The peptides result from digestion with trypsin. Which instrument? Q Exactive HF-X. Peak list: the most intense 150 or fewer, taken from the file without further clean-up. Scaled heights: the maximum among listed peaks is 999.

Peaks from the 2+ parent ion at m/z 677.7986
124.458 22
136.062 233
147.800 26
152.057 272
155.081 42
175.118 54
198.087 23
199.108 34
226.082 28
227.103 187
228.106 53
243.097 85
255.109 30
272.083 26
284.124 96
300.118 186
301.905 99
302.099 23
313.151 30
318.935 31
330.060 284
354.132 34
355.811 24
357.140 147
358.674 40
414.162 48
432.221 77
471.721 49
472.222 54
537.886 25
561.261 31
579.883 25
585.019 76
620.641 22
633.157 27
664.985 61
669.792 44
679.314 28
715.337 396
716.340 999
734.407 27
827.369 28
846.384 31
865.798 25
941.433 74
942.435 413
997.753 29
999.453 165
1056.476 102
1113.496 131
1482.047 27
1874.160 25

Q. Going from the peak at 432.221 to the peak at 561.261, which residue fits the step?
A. With a residue mass of 129.043, glutamate (E) matches the gap of 129.040.

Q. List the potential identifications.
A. [+42.0106]-AEGGGPEPGEQER, near certain, 99%

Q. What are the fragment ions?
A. y1 (175.118); y3 (432.221); y4 (561.261); y6 (715.337); y8 (941.433); b2 (243.097); b3 (300.118); b4 (357.140); b5 (414.162); int. GPE (284.124)

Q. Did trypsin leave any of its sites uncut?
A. The peptide contains none.

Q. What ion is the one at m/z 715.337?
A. m/z 715.337 is due to y6, that is, the last 6 residues (PGEQER), charge 1+.

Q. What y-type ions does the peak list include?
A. y1, y3, y4, y6 and y8.